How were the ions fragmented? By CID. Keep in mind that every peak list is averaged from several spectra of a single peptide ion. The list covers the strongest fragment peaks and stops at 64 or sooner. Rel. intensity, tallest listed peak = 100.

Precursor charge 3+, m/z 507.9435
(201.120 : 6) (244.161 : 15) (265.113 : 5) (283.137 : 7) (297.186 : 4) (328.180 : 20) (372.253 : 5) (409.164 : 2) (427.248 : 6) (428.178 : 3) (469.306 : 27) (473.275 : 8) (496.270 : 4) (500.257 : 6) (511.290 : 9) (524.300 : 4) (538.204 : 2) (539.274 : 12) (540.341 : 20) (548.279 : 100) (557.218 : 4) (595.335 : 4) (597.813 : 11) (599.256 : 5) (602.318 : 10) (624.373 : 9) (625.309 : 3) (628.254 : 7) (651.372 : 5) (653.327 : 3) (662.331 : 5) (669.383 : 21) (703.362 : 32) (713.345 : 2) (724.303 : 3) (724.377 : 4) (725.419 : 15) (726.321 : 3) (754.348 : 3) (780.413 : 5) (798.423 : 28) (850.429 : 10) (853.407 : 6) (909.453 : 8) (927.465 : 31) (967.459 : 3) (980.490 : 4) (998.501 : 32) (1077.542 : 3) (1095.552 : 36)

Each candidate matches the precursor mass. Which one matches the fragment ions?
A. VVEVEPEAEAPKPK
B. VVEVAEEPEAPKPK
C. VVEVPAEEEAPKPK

C, VVEVPAEEEAPKPK. The number of matched b and y ions is 13 for A, 12 for B and 17 for C.

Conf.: very strong
Interpreted peaks: 548.279 y10++; 1095.552 y10; 998.501 y9; 927.465 y8; 798.423 y7; 469.306 y4; 669.383 y6; 328.180 b3; 540.341 y5; 244.161 y2; 539.274 y10-H2O++; 597.813 y11++; 909.453 y8-H2O; 427.248 b4; 780.413 y7-H2O; 372.253 y3; 662.331 y12++; 651.372 y6-H2O; 297.186 APK internal; 595.335 b6; 980.490 y9-H2O; 724.377 b7; 524.300 b5; 653.327 y12-H2O++; 1077.542 y10-H2O